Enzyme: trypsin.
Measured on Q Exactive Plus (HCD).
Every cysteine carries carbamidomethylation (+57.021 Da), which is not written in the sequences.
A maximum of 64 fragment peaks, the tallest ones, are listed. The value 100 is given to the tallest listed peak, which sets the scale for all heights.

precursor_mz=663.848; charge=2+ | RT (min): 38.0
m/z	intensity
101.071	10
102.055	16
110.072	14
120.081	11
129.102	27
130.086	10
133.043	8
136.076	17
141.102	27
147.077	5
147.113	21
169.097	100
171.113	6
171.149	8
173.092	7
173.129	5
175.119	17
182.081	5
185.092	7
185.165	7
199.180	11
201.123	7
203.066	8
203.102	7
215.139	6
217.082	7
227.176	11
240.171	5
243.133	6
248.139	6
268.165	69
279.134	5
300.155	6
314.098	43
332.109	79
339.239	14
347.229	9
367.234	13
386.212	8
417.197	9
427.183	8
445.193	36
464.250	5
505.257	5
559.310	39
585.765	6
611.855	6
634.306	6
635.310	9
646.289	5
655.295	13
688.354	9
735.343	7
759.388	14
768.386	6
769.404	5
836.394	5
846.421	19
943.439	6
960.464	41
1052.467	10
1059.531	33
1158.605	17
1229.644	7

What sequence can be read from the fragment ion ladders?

A precursor at m/z 663.848 with charge 2+ means a neutral mass of 1325.681 Da.

y ladder (C-terminus first), start = water + proton (19.018):
y1 147.113: +128.095 = K
y3 347.229: +200.116 = a gap, perhaps L/I + S, or T + V
y5 559.310: +212.081 = a gap, perhaps D + P
y6 688.354: +129.044 = E
y7 759.388: +71.034 = A
y8 846.421: +87.033 = S
y9 960.464: +114.043 = N
y10 1059.531: +99.067 = V
y11 1158.605: +99.074 = V
y12 1229.644: +71.039 = A
Difference between MH+ and the last y ion: 97.04 = P

Series: b; read from: N-terminus; start: a proton (1.007):
b2 169.097: +168.090 = a gap, perhaps A + P
b3 268.165: +99.068 = V
b4 367.234: +99.069 = V
b 768.386: +401.152 = an unresolved gap

Combined: PAVVNSAE[212.081 Da][200.116 Da]K. These steps give only the mass of each gap.

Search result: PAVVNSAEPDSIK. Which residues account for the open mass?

212.081 = PD (calculated 212.080)
200.116 = SI (calculated 200.116)
The whole peptide comes to 1325.683 Da, against 1325.681 measured.

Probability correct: 99%
Peak assignments: 102.055 is Imm-E, 129.102 is y1-H2O, 130.086 is y1-NH3, 141.102 is a2, 147.113 is y1, 169.097 is b2, 171.113 is int. AV, 173.129 is int. SI-CO, 201.123 is int. SI, 203.066 is int. DS, 240.171 is a3, 268.165 is b3, 339.239 is a4, 347.229 is y3, 367.234 is b4, 464.250 is b5-NH3, 559.310 is y5, 688.354 is y6, 759.388 is y7, 768.386 is b8, 846.421 is y8, 943.439 is y9-NH3, 960.464 is y9, 1059.531 is y10, 1158.605 is y11, 1229.644 is y12